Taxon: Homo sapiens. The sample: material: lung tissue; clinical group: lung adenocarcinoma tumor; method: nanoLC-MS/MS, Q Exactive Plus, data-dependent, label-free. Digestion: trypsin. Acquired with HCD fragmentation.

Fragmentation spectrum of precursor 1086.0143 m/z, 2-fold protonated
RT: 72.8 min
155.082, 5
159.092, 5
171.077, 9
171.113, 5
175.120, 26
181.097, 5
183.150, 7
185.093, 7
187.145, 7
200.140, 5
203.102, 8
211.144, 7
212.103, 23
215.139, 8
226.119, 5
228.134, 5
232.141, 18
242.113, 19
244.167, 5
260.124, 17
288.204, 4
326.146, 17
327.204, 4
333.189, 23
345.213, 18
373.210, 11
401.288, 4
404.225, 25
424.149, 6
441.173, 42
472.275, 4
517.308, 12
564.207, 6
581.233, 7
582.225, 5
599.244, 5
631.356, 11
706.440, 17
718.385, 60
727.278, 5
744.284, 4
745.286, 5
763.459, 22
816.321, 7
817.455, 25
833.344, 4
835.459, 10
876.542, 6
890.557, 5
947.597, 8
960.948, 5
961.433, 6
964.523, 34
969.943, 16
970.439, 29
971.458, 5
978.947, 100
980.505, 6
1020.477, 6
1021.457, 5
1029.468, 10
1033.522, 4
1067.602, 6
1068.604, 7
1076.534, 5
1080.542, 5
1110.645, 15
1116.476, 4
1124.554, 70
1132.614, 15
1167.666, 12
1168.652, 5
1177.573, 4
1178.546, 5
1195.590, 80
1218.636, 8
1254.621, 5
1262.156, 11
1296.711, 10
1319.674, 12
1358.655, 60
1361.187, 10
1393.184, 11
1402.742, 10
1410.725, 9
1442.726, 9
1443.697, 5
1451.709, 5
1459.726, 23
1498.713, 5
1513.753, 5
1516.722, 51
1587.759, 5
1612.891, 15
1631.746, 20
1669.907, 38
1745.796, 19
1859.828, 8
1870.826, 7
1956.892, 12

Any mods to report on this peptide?
The answer is yes: deamidation on N6 and carbamidomethylation on C11.

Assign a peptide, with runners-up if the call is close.
ITPNNN[Deamidated]GTYAC[Carbamidomethyl]FVSNLATGR (0.98)

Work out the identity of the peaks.
| m/z | ion |
|---|---|
| 175.12 | y1 |
| 232.14 | y2 |
| 333.19 | y3 |
| 404.23 | y4 |
| 517.31 | y5 |
| 631.36 | y6 |
| 718.39 | y7 |
| 817.46 | y8 |
| 964.52 | y9 |
| 1124.55 | y10 |
| 1195.59 | y11 |
| 1358.66 | y12 |
| 1516.72 | y14 |
| 1631.75 | y15 |
| 1745.80 | y16 |
| 1859.83 | y17 |
| 1956.89 | y18 |
| 978.95 | y18(2+) |
| 1029.47 | y19(2+) |
| 215.14 | b2 |
| 1177.57 | y11-18 |
| 1498.71 | y14-18 |
| 969.94 | y18-18(2+) |
| 970.44 | y18-17(2+) |
| 187.15 | a2 |
| 200.14 | int(NL-28) |
| 212.10 | int(PN) |
| 228.13 | int(NL) |
| 326.15 | int(PNN) |
| 441.17 | int(PNNN[Deamidated]) |
| 599.24 | int(PNNN[Deamidated]GT) |

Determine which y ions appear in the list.
y1, y2, y3, y4, y5, y6, y7, y8, y9, y10, y11, y12, y14, y15, y16, y17, y18 and y19.

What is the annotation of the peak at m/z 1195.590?
Identity of m/z 1195.590: y11 - the last 11 residues (ACFVSNLATGR), charge 1+.

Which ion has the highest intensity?
m/z 978.947 is labelled y18(2+), which refers to the last 18 residues (PNNNGTYACFVSNLATGR), charge 2+.